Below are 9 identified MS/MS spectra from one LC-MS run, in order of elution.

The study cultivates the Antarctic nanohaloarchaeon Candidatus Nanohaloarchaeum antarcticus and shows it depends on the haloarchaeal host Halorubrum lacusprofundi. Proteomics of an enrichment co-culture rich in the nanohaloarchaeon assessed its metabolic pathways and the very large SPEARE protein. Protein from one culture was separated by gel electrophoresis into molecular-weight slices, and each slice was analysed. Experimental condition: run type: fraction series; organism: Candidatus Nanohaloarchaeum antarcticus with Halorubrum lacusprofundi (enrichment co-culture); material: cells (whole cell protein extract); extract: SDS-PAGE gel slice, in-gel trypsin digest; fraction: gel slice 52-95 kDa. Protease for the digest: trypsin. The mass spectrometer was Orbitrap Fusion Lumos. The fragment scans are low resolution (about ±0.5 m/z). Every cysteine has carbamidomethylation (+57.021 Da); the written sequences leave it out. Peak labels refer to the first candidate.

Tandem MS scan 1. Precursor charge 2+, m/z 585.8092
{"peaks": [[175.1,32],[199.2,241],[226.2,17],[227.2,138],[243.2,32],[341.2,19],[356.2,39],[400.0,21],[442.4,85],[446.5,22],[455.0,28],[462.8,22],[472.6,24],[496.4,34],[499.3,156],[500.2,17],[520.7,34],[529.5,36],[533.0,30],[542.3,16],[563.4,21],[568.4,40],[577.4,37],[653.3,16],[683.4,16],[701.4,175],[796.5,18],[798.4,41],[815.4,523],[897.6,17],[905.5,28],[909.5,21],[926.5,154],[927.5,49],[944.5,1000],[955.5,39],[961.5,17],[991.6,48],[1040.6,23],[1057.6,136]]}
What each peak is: 175.1 y(1), 199.2 a(2), 227.2 b(2), 356.2 b(3), 442.4 y(4), 499.3 y(5), 500.2 y(5) M+1, 529.5 y(10) 2+, 568.4 y(6)-H2O, 683.4 y(7)-H2O, 701.4 y(7), 815.4 y(8), 926.5 y(9)-H2O, 944.5 y(9), 1040.6 y(10)-NH3, 1057.6 y(10)
Top hit: LLENDSGPAVR
P(correct): 99%
Intensity explained: 81%; Cleavages seen: 7 of 10; Order not fixed by the main ion series: D5-S6, P8-V10

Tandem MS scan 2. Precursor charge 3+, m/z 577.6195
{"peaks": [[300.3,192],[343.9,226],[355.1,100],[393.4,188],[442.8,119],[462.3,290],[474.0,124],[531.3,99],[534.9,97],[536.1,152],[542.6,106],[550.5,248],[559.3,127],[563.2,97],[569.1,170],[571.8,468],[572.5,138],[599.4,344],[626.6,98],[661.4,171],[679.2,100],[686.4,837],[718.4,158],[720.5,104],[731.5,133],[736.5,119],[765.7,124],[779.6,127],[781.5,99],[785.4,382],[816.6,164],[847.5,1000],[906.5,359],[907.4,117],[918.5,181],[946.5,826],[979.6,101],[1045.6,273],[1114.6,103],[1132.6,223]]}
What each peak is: 300.3 y(5) 2+, 343.9 y(6) 2+, 393.4 y(7) 2+, 442.8 y(8) 2+, 462.3 y(4), 474.0 b(8) 2+, 536.1 y(10) 2+, 571.8 prec-H2O 3+, 599.4 y(5), 626.6 b(11)-H2O 2+, 661.4 b(5), 679.2 b(12) 2+, 686.4 y(6), 718.4 b(6), 731.5 y(13) 2+, 785.4 y(7), 847.5 b(7), 946.5 b(8), 1045.6 b(9), 1114.6 b(10)-H2O, 1132.6 b(10)
Top hit: LRFEDGEVVSHSAER
P(correct): 99%
Intensity explained: 71%; Cleavages seen: 9 of 14; Order not fixed by the main ion series: L1-R2, F3-D5, A13-R15

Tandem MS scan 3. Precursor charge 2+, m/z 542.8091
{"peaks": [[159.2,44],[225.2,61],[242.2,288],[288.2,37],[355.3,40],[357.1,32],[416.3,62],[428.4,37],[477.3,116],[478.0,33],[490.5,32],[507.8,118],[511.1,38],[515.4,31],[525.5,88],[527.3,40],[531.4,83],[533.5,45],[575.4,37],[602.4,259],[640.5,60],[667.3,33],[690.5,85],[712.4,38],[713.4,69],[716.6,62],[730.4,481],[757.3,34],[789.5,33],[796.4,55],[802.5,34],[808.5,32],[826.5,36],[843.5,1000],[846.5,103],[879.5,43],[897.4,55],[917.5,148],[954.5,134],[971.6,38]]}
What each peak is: 225.2 b(2)-NH3, 242.2 b(2), 288.2 y(2), 355.3 b(3), 416.3 y(3), 477.3 y(8)-H2O 2+, 531.4 y(4), 602.4 y(5), 712.4 y(6)-H2O, 713.4 y(6)-NH3, 730.4 y(6), 826.5 y(7)-NH3, 843.5 y(7), 954.5 y(8)-NH3, 971.6 y(8)
Top hit: LQIQADQIR
P(correct): 99%
Intensity explained: 67%; Cleavages seen: 7 of 8; Order not fixed by the main ion series: I8-R9

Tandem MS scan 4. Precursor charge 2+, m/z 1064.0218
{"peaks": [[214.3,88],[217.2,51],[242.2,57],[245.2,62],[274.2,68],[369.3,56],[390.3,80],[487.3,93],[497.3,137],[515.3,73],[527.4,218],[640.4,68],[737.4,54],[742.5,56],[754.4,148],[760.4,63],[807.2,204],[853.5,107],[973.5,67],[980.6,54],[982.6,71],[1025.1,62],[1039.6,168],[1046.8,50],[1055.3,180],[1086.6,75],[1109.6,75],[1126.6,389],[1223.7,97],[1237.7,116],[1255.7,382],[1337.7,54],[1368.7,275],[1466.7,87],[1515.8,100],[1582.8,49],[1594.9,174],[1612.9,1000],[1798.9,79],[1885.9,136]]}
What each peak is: 214.3 a(2), 242.2 b(2), 369.3 b(4)-NH3, 390.3 y(3), 487.3 a(5), 497.3 b(5)-H2O, 515.3 b(5), 527.4 y(4), 640.4 y(5), 737.4 y(6)-NH3, 742.5 b(7)-NH3, 754.4 y(6), 807.2 y(14) 2+, 853.5 y(7), 973.5 a(9), 982.6 y(8), 1039.6 y(9), 1055.3 prec-H2O 2+, 1109.6 y(10)-NH3, 1126.6 y(10), 1237.7 y(11)-H2O, 1255.7 y(11), 1368.7 y(12), 1515.8 y(13), 1582.8 b(15)-H2O, 1594.9 y(14)-H2O, 1612.9 y(14), 1798.9 y(16), 1885.9 y(17)
Top hit: QLSGEPFLESGEVNIHNEK
P(correct): 99%
Intensity explained: 87%; Cleavages seen: 14 of 18; Order not fixed by the main ion series: Q1-L2, G4-E5, N17-K19

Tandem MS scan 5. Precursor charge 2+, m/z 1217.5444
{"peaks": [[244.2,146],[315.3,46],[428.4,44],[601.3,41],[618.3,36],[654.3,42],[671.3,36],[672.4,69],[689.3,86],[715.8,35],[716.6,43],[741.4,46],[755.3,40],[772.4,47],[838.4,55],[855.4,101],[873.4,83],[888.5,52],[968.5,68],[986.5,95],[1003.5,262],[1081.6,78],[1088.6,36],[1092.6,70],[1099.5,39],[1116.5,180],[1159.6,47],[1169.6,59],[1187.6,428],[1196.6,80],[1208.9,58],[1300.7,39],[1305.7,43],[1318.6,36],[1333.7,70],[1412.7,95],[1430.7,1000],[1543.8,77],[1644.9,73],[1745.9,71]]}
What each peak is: 244.2 y(2), 315.3 y(3), 428.4 y(4), 601.3 b(6)-NH3, 618.3 b(6), 671.3 b(7)-H2O, 689.3 b(7), 715.8 y(13) 2+, 873.4 b(9)-H2O, 986.5 b(10)-H2O, 1081.6 y(10), 1196.6 y(11), 1333.7 y(12), 1412.7 y(13)-H2O, 1430.7 y(13), 1543.8 y(14), 1644.9 y(15), 1745.9 y(16)
Top hit: TDDDGNATTIPHDNGGYFDLAPK
P(correct): 99%
Intensity explained: 54%; Cleavages seen: 11 of 22; Order not fixed by the main ion series: T1-N6, N14-D19, P22-K23

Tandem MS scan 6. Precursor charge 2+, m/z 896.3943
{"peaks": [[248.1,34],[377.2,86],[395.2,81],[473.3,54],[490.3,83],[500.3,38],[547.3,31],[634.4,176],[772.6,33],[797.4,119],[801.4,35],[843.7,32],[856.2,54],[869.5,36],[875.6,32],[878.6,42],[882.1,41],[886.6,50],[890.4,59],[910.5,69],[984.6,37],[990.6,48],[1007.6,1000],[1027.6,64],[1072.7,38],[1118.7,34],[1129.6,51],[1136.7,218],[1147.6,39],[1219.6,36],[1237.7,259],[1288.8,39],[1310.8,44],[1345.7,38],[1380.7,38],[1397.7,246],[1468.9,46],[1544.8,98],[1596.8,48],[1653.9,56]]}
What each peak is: 248.1 b(2), 377.2 b(3)-H2O, 395.2 b(3), 473.3 y(4)-NH3, 490.3 y(4), 634.4 y(6), 797.4 y(7), 910.5 y(8), 990.6 y(9)-NH3, 1007.6 y(9), 1118.7 y(10)-H2O, 1136.7 y(10), 1219.6 y(11)-H2O, 1237.7 y(11), 1380.7 y(12)-NH3, 1397.7 y(12), 1544.8 y(13)
Top hit: CSFCTEPLYGSPAFR
P(correct): 99%
Intensity explained: 73%; Cleavages seen: 9 of 14; Order not fixed by the main ion series: C1-S2, G10-S11, P12-R15

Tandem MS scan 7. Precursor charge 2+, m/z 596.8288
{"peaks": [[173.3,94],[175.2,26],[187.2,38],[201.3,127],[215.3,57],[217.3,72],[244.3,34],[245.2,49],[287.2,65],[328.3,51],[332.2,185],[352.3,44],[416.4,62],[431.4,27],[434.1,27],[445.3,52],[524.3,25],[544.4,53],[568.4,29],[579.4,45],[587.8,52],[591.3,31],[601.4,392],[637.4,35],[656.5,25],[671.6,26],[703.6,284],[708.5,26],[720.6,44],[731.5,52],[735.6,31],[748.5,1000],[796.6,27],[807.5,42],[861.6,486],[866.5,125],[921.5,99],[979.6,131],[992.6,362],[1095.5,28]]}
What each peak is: 173.3 a(2), 175.2 y(1), 201.3 b(2), 332.2 b(3), 416.4 y(4), 431.4 y(8) 2+, 445.3 b(4), 544.4 y(5), 601.4 y(6), 731.5 y(7)-NH3, 748.5 y(7), 861.6 y(8), 992.6 y(9)
Top hit: SLMIFGQGAIR
P(correct): 99%
Intensity explained: 65%; Cleavages seen: 7 of 10; Order not fixed by the main ion series: S1-L2, G8-I10

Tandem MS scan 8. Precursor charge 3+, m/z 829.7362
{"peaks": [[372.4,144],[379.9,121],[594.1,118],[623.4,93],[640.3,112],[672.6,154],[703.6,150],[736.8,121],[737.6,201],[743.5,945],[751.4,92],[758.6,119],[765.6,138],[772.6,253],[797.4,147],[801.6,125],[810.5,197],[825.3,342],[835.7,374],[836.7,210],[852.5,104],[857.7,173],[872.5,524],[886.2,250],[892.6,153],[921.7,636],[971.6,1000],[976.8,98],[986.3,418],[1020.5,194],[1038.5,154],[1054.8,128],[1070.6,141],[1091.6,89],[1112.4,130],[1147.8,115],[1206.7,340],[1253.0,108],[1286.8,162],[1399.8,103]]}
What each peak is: 372.4 y(7) 2+, 623.4 b(5), 743.5 y(7), 751.4 b(6), 852.5 b(7), 872.5 y(8), 921.7 b(15) 2+, 971.6 y(9), 1020.5 b(8)-H2O, 1038.5 b(8), 1070.6 y(10), 1286.8 y(12)
Top hit: TTEQYQTWYDTVVEPTLGLSR
P(correct): 90%
Intensity explained: 46%; Cleavages seen: 10 of 20; Order not fixed by the main ion series: T1-Y5, D10-T11, T16-R21

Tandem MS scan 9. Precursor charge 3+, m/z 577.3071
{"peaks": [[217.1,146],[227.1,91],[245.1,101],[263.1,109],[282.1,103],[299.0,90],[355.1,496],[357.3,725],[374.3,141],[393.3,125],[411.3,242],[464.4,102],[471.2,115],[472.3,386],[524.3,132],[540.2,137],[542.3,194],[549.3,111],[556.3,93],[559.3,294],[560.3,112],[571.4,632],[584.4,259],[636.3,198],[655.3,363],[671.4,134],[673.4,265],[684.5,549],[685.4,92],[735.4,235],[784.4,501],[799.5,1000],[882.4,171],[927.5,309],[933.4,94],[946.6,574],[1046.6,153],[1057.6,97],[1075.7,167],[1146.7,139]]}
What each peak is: 217.1 a(2), 245.1 b(2), 357.3 y(3), 374.3 b(3), 471.2 b(4), 472.3 y(4), 556.3 a(5), 571.4 y(5), 584.4 b(5), 655.3 b(6), 684.5 y(6), 685.4 y(6) M+1, 784.4 b(7), 799.5 y(7), 946.6 y(8), 1046.6 b(9), 1057.6 y(9)-H2O, 1075.7 y(9), 1146.7 y(10)
Top hit: IMEPLAEFDLVDPLK
P(correct): 99%
Intensity explained: 62%; Cleavages seen: 11 of 14; Order not fixed by the main ion series: I1-M2, P13-K15